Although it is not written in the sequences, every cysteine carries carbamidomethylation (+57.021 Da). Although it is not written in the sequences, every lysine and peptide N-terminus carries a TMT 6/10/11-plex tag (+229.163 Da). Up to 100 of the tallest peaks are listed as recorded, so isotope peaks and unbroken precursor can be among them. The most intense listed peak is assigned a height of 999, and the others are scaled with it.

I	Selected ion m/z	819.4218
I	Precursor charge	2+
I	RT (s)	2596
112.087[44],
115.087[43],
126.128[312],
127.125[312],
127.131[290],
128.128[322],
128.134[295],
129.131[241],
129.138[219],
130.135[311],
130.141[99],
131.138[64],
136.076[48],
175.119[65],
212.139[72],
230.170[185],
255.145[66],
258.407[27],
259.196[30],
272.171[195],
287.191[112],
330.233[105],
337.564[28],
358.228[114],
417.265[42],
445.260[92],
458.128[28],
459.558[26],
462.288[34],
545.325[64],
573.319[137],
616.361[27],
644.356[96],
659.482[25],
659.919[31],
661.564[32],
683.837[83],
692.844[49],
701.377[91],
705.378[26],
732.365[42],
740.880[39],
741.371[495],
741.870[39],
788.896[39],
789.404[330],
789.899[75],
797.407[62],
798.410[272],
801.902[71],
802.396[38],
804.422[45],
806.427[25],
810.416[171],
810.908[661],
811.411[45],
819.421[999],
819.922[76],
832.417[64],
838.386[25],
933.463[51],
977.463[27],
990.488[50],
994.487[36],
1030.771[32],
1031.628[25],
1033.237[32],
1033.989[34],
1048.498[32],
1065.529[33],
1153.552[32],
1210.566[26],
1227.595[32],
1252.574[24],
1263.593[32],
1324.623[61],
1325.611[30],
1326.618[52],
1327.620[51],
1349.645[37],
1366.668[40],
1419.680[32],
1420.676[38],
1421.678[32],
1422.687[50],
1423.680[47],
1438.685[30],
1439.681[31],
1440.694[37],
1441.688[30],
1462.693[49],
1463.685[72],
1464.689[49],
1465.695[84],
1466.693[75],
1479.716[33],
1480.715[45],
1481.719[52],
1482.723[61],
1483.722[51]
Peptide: GASQAGMTGYGRPR
How sure: 99%
Other candidates: none found
Formula: C65[13C]4H113N22[15N]O21S; Monoisotopic mass: 1636.8307 Da; Mass error: -1.0 ppm; Matched intensity: 71%; Cleavages seen: 13 of 13; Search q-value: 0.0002; Source protein: Transgelin (Tagln, P37804); Location: 184-197; Organism: Mus musculus; Measured neutral mass: 1636.829 Da
Assignments: 112.087 Imm-R-NH3; 126.128 reporter ion; 127.125 reporter ion; 127.131 reporter ion; 128.128 reporter ion; 128.134 reporter ion; 129.131 reporter ion; 129.138 reporter ion; 130.135 reporter ion; 130.141 reporter ion; 131.138 reporter ion; 136.076 Imm-Y; 175.119 y1; 230.170 intact tag; 255.145 y2-NH3; 259.196 a1; 272.171 y2; 287.191 b1; 330.233 a2; 358.228 b2; 417.265 a3; 445.260 b3; 545.325 a4; 573.319 b4; 616.361 a5; 644.356 b5; 683.837 b12 2+; 701.377 b6; 705.378 y6; 732.365 b13 2+; 789.404 y7-NH3; 804.422 a7; 806.427 y7; 810.416 prec-H2O 2+; 810.908 prec-NH3 2+; 811.411 prec-NH3 2+ isotope; 819.421 prec 2+; 819.922 prec 2+ isotope; 832.417 b7; 933.463 b8; 977.463 y9-NH3; 990.488 b9; 994.487 y9; 1048.498 y10-NH3; 1065.529 y10; 1153.552 b10; 1210.566 b11; 1263.593 y12-NH3; 1349.645 b12-NH3; 1366.668 b12

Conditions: This one is from Mus musculus. Sample conditions: material: primary lung fibroblasts; tmt channels: control, hypoosmotic, hyperosmotic, low temperature, high temperature (duplicates) mixed in one run. The sample was digested using trypsin. Precursors were fragmented using HCD; instrument: Q Exactive.